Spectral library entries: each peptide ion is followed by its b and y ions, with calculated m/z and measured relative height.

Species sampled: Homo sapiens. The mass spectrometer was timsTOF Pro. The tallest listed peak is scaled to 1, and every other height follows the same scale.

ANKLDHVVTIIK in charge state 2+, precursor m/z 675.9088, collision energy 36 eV
260.197[1.000](y2) 314.182[0.165](b3) 373.281[0.238](y3) 427.266[0.568](b4) 474.329[0.696](y4) 542.293[0.216](b5) 573.397[0.406](y5) 672.465[0.615](y6)
679.352[0.428](b6) 778.421[0.396](b7) 809.524[0.330](y7) 877.489[0.231](b8) 924.551[0.359](y8) 978.537[0.242](b9) 1037.635[0.392](y9) 1091.621[0.388](b10)
1165.730[0.146](y10) 1204.705[0.168](b11)

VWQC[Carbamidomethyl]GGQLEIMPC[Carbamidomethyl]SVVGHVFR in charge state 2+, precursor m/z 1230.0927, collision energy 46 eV
414.214[1.000](b3) 615.336[0.973](y5) 714.405[0.311](y6) 1060.536[0.311](y9) 1157.588[0.527](y10) 1171.556[0.135](b10) 1288.629[0.527](y11)

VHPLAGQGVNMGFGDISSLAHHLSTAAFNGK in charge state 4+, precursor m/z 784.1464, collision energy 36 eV
237.135[0.536](b2) 318.177[0.881](y3) 334.187[0.440](b3) 380.709[0.440](b8²⁺) 430.243[0.619](b9²⁺) 447.271[0.940](b4) 465.246[0.322](y4) 487.264[0.393](b10²⁺)
518.309[0.143](b5) 523.275[0.131](y10²⁺) 536.283[0.631](y5) 552.785[0.571](b11²⁺) 575.330[0.333](b6) 581.295[0.428](b12²⁺) 607.320[0.131](y6) 627.323[0.333](y12²⁺)
654.830[0.262](b13²⁺) 683.340[0.274](b14²⁺) 683.865[0.262](y13²⁺) 703.389[0.560](b7) 708.367[0.702](y7) 727.381[0.726](y14²⁺) 760.410[0.548](b8) 770.897[0.512](y15²⁺)
795.400[0.500](y8) 827.439[0.262](y16²⁺) 859.478[0.571](b9) 884.428[0.869](b18²⁺) 884.952[0.131](y17²⁺) 913.463[0.631](y18²⁺) 973.521[0.381](b10) 986.997[0.512](y19²⁺)
1015.508[0.583](y20²⁺) 1045.542[0.548](y10) 1081.028[1.000](y21²⁺) 1104.562[0.488](b11) 1138.050[0.428](y22²⁺) 1161.583[0.298](b12) 1182.601[0.262](y11) 1253.639[0.131](y12)
1308.652[0.310](b13) 1344.153[0.393](y27²⁺) 1453.755[0.131](y14)

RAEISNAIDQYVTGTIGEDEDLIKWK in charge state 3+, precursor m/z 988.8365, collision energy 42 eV
333.192[0.192](y2) 461.287[0.073](y3) 485.751[0.298](b9²⁺) 549.781[0.192](b10²⁺) 557.304[0.192](b5) 574.371[0.066](y4) 616.812[0.483](y10²⁺) 631.312[0.523](b11²⁺)
671.347[0.444](b6) 680.846[1.000](b12²⁺) 687.455[0.146](y5) 723.877[0.338](y12²⁺) 731.370[0.318](b13²⁺) 742.384[0.292](b7) 752.388[0.285](y13²⁺) 759.881[0.497](b14²⁺)
802.912[0.258](y14²⁺) 852.446[0.338](y15²⁺) 855.468[0.404](b8) 931.525[0.298](y7) 998.007[0.073](y17²⁺) 1055.521[0.199](y18²⁺) 1098.554[0.166](b10) 1196.069[0.384](b22²⁺)
1232.616[0.066](y10) 1252.611[0.166](b23²⁺) 1360.686[0.152](b12)

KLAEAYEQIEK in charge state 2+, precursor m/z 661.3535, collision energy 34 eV
242.186[0.467](b2) 276.155[0.617](y2) 442.266[0.365](b4) 513.303[0.093](b5) 517.298[0.346](y4) 646.341[1.000](y5) 676.366[0.486](b6) 809.404[0.093](y6)
880.441[0.215](y7) 1080.521[0.187](y9) 1193.605[0.103](y10)

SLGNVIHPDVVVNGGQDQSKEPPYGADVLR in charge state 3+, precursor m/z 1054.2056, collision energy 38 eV
471.256[0.671](b5) 573.336[0.414](y5) 584.340[0.729](b6) 721.399[1.000](b7) 787.894[0.671](y14²⁺) 890.473[0.314](y8) 987.526[0.329](y9) 1116.568[0.543](y10)
1345.680[0.571](y25²⁺)

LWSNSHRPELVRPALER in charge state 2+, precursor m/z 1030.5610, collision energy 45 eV
585.336[0.982](y5) 840.505[0.579](y7) 881.438[1.000](b7) 953.589[0.175](y8) 1107.533[0.684](b9) 1179.684[0.772](y10)

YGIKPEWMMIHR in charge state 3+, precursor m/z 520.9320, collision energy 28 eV
278.655[0.396](y4²⁺) 312.178[0.813](y2) 344.175[0.358](y5²⁺) 425.262[1.000](y3) 437.727[0.328](b7²⁺) 501.736[0.418](y7²⁺) 503.247[0.291](b8²⁺) 550.262[0.724](y8²⁺)
556.302[0.873](y4) 614.310[0.343](y9²⁺) 670.852[0.299](y10²⁺) 687.343[0.746](y5) 688.366[0.381](b6) 873.422[0.261](y6) 874.446[0.194](b7) 1002.465[0.172](y7)
1005.486[0.149](b8) 1099.518[0.313](y8) 1136.527[0.216](b9)

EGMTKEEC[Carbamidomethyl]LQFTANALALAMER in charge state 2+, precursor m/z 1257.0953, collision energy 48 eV
304.162[0.959](y2) 435.202[0.204](y3) 506.239[0.939](y4) 547.254[0.551](b5) 619.323[0.796](y5) 690.360[0.428](y6) 803.444[0.531](y7) 874.482[0.898](y8)
988.524[1.000](y9) 1160.609[0.204](y11) 1206.513[0.469](b10) 1307.678[0.735](y12)

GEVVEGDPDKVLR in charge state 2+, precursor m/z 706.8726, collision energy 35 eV
286.140[0.700](b3) 288.203[0.167](y2) 385.208[0.783](b4) 387.271[0.417](y3) 514.251[0.717](b5) 515.366[0.833](y4) 571.272[0.433](b6) 727.446[1.000](y6)
899.495[0.633](y8) 1028.537[0.167](y9) 1127.605[0.467](y10)

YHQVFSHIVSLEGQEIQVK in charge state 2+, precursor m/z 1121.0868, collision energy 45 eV
301.130[0.662](b2) 429.188[0.838](b3) 528.257[0.794](b4) 675.325[0.323](b5) 801.446[1.000](y7) 899.416[0.853](b7) 1012.500[0.323](b8)

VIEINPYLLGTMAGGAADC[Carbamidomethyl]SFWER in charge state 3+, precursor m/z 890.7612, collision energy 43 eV
213.160[0.440](b2) 304.162[0.576](y2) 319.158[0.408](y4²⁺) 342.202[0.992](b3) 455.286[0.512](b4) 490.241[0.944](y3) 500.203[0.368](y7²⁺) 535.722[0.408](y8²⁺)
569.329[0.736](b5) 571.240[0.184](y9²⁺) 599.751[0.312](y10²⁺) 628.262[0.080](y11²⁺) 637.309[0.160](y4) 663.780[0.480](y12²⁺) 666.382[1.000](b6) 724.341[0.384](y5)
729.300[0.400](y13²⁺) 779.824[0.200](y14²⁺) 829.445[0.432](b7) 864.877[0.312](y16²⁺) 884.372[0.744](y6) 942.529[0.432](b8) 999.399[0.768](y7) 1051.477[0.376](y19²⁺)
1055.614[0.520](b9) 1070.436[0.800](y8) 1112.635[0.080](b10) 1141.473[0.432](y9) 1198.495[0.288](y10) 1213.683[0.424](b11) 1255.516[0.672](y11) 1326.553[0.088](y12)
1671.877[0.080](b17)

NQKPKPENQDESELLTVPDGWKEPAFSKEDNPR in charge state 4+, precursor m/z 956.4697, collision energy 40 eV
411.727[0.774](b7²⁺) 501.242[0.225](y4) 580.788[0.284](y10²⁺) 630.284[0.108](y5) 698.329[0.216](b12²⁺) 758.379[0.431](y6) 819.392[0.225](b14²⁺) 830.908[0.235](y14²⁺)
875.934[0.608](b15²⁺) 936.490[0.726](b8) 936.947[0.255](y16²⁺) 975.992[0.382](b17²⁺) 986.482[0.216](y17²⁺) 992.480[0.392](y8) 1037.005[1.000](y18²⁺) 1093.547[0.255](y19²⁺)
1150.089[0.216](y20²⁺) 1258.127[0.520](y22²⁺) 1332.151[0.559](b23²⁺) 1380.162[0.235](y24²⁺)